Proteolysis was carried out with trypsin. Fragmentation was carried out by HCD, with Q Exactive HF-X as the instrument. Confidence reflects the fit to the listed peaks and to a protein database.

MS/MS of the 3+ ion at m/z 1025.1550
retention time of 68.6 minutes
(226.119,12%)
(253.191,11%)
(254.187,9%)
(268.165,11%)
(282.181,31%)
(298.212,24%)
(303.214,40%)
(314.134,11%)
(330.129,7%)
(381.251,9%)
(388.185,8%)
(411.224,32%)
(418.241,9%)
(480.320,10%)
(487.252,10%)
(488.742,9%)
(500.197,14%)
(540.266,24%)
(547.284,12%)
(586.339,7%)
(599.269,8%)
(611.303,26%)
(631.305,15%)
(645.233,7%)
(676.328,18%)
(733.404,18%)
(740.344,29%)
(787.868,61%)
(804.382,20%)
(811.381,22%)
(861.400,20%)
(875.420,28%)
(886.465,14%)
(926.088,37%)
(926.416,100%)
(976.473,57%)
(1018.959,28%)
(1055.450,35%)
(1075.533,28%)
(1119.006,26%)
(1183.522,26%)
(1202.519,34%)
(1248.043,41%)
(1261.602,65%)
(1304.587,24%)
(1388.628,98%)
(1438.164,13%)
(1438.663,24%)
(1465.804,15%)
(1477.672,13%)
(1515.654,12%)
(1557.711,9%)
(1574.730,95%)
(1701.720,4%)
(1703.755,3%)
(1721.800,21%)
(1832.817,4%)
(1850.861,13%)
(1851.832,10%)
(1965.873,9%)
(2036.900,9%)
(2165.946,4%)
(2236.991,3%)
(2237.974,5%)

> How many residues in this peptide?
Its length is 28 residues.

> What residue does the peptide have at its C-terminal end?
That is lysine (K).

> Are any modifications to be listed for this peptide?
No modifications to list.

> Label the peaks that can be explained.
mz,ion
268.165,internal-VPA
282.181,internal-PAI
298.212,b3
303.214,y2
314.134,internal-PTD
330.129,internal-EEA
381.251,internal-VPAI
411.224,internal-PAIE
418.241,y3
488.742,y8++
500.197,internal-PTDGE
540.266,internal-PAIEE
547.284,y4
599.269,internal-PTDGEV
611.303,internal-PAIEEA
631.305,y11++
676.328,y5
787.868,y14++
804.382,y6
861.400,y15++
875.420,y7
926.088,y25+++
926.416,y25+++ isotope
976.473,y8
1018.959,y18++
1075.533,y9
1119.006,y20++
1183.522,y21++
1248.043,y22++
1261.602,y11
1304.587,y23++
1388.628,y25++
1438.164,y26++
1438.663,y26++ isotope
1477.672,y13
1557.711,y14-NH3
1574.730,y14
1721.800,y15
1832.817,y16-H2O
1850.861,y16
1965.873,y17
2036.900,y18
2165.946,y19
2236.991,y20

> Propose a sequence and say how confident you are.
VVVPAIEEAEADEFPTDGEVTAQEEDRK 0.99